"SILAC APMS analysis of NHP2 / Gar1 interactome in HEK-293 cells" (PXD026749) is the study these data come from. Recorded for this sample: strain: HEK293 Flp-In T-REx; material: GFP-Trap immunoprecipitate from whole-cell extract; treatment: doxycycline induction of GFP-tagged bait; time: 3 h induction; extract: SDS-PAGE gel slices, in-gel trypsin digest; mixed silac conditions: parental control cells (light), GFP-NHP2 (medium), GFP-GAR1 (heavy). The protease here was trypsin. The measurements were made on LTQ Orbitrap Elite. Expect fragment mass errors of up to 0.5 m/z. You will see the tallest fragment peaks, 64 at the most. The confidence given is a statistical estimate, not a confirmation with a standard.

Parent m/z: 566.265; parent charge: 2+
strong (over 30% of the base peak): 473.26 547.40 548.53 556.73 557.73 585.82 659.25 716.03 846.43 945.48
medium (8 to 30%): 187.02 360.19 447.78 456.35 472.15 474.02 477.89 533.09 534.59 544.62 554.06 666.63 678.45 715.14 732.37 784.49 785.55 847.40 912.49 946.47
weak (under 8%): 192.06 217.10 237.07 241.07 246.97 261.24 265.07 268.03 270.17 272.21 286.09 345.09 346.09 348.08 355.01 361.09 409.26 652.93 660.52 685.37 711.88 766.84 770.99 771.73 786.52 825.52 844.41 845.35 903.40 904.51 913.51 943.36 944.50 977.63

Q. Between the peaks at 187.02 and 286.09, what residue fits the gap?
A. The gap amounts to 99.07; the matching residue is valine (V) at residue mass 99.07.

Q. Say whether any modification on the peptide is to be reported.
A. Yes. Mods: oxidation on M5 and a heavy SILAC label on K9.

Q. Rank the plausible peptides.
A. SVVNM[Oxidation]EWDK[Label:13C(6)15N(2)]
P(correct): 99%

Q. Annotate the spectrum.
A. 473.26: y7++, 557.73: p-H2O++, 945.48: y7, 846.43: y6, 547.40: b5, 946.47: y7 isotope, 456.35: y3, 187.02: b2, 847.40: y6 isotope, 732.37: y5, 286.09: b3, 977.63: b8, 270.17: y2, 845.35: b7-NH3, 844.41: b7-H2O

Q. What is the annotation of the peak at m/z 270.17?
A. At m/z 270.17 the ion is y2, which denotes the last 2 residues (DK), charge 1+.

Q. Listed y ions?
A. y2, y3, y5, y6 and y7.

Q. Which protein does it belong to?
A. Bifunctional glutamate/proline--tRNA ligase (EPRS1, P07814), residues 483 to 491.

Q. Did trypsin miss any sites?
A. The peptide contains none.